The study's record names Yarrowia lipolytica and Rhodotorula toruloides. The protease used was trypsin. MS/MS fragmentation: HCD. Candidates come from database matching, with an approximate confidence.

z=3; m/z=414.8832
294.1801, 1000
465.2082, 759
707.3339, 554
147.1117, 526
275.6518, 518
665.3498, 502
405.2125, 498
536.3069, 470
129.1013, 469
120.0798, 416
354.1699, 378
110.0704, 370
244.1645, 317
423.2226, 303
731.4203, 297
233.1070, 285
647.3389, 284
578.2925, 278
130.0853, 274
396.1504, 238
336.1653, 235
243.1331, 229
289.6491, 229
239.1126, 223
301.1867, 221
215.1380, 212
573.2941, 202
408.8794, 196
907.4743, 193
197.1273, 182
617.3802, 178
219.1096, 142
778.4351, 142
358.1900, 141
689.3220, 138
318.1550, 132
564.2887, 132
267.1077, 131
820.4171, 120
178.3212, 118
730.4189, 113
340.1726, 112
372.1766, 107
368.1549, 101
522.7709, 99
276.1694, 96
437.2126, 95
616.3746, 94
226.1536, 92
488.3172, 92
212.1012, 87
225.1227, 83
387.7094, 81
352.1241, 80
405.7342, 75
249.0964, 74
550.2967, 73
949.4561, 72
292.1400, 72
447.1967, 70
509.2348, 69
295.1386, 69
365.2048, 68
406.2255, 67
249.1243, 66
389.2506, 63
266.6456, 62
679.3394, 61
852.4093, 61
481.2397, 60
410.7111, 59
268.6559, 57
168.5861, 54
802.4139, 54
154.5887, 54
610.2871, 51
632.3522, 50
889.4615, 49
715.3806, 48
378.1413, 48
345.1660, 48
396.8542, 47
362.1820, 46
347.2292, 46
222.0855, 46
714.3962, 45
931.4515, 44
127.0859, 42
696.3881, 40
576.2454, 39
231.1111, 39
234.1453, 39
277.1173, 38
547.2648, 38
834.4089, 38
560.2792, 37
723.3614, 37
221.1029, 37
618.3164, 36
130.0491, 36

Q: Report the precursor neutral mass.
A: 1241.628 Da, obtained as 3 × (m/z − 1.00728).

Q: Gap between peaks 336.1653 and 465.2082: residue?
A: Gap of 129.0429 observed, consistent with residue mass 129.0426 for glutamate (E).

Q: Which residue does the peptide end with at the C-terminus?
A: The residue is lysine (K).

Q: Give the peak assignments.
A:
147.1117  y1 +K
294.1801  y2 +F
423.2226  y3 +E
536.3069  y4 +I
268.6559  y4^2
665.3498  y5 +E
778.4351  y6 +L
907.4743  y7 +E
522.7709  y8^2 +H
573.2941  y9^2 +T
336.1653  b3 +PTH
168.5861  b3^2
465.2082  b4 +E
233.1070  b4^2
578.2925  b5 +L
289.6491  b5^2
707.3339  b6 +E
354.1699  b6^2
820.4171  b7 +I
410.7111  b7^2
949.4561  b8 +E
129.1013  y1-H2O
130.0853  y1-NH3
276.1694  y2-H2O
405.2125  y3-H2O
647.3389  y5-H2O
889.4615  y7-H2O
564.2887  y9-H2O^2
318.1550  b3-H2O
447.1967  b4-H2O
560.2792  b5-H2O
689.3220  b6-H2O
345.1660  b6-H2O^2
802.4139  b7-H2O
931.4515  b8-H2O
437.2126  a4
550.2967  a5
679.3394  a6
408.8794  parent-H2O^3
215.1380  int(EL-CO)
221.1029  int(TH-H2O)
225.1227  int(EL-H2O)
239.1126  int(TH)
243.1331  int(EL)
249.0964  int(HE-H2O)
249.1243  int(EF-CO)
267.1077  int(HE)
277.1173  int(EF)
368.1549  int(THE)
372.1766  int(ELE)
481.2397  int(THEL)
509.2348  int(HELE)
110.0704  H immonium
120.0798  F immonium

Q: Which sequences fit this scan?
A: PTHELEIEFK [firm]

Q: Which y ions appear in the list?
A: y1, y2, y3, y4, y5, y6, y7, y8 and y9.

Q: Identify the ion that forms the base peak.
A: mz=294.1801; ion=y2; description=the last 2 residues (FK), charge 1+